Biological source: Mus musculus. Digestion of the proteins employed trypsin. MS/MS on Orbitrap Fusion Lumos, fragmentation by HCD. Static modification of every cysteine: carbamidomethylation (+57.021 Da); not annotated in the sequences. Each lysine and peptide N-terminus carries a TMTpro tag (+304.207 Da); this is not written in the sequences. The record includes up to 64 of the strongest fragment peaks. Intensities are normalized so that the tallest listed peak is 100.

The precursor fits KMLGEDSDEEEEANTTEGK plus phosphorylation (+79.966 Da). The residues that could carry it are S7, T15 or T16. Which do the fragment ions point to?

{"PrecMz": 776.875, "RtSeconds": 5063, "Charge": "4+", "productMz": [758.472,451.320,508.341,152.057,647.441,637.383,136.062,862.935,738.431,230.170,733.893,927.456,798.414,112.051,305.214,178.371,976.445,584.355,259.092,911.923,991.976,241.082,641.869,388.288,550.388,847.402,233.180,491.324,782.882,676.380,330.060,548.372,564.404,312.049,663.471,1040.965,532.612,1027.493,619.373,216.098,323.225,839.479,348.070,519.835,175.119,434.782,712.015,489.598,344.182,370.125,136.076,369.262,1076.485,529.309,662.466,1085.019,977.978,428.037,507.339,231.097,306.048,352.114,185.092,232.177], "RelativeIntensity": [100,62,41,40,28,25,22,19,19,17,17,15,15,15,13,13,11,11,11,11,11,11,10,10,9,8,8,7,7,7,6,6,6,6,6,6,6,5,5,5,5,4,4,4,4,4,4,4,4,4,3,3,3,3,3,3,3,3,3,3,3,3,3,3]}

The modification is assigned to S7: KMLGEDS(+79.97)DEEEEANTTEGK. Judged by b_9++ at 847.402, b_10++ at 911.923 and b_11++ at 976.445, the fit is to S7 and not to T15. Evidence: y_4 at 738.431, b_10++ at 911.923 and b_11++ at 976.445. Fits S7. Does not fit T16.

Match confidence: secure
Interpreted peaks:
| m/z | ion |
|---|---|
| 216.10 | internal NT |
| 231.10 | internal TE |
| 241.08 | internal EE-H2O |
| 259.09 | internal EE |
| 305.21 | tag ion |
| 369.26 | b_1++ |
| 434.78 | b_2++ |
| 451.32 | y_1 |
| 491.32 | b_3++ |
| 508.34 | y_2 |
| 519.84 | b_4++ |
| 584.36 | b_5++ |
| 619.37 | y_3-H2O |
| 637.38 | y_3 |
| 641.87 | b_6++ |
| 676.38 | b_7-H3PO4++ |
| 733.89 | b_8-H3PO4++ |
| 738.43 | y_4 |
| 782.88 | b_8++ |
| 798.41 | b_9-H3PO4++ |
| 839.48 | y_5 |
| 847.40 | b_9++ |
| 862.94 | b_10-H3PO4++ |
| 911.92 | b_10++ |
| 927.46 | b_11-H3PO4++ |
| 976.45 | b_11++ |
| 991.98 | b_12-H3PO4++ |
| 1027.49 | b_13-H3PO4++ |
| 1040.97 | b_12++ |
| 1076.49 | b_13++ |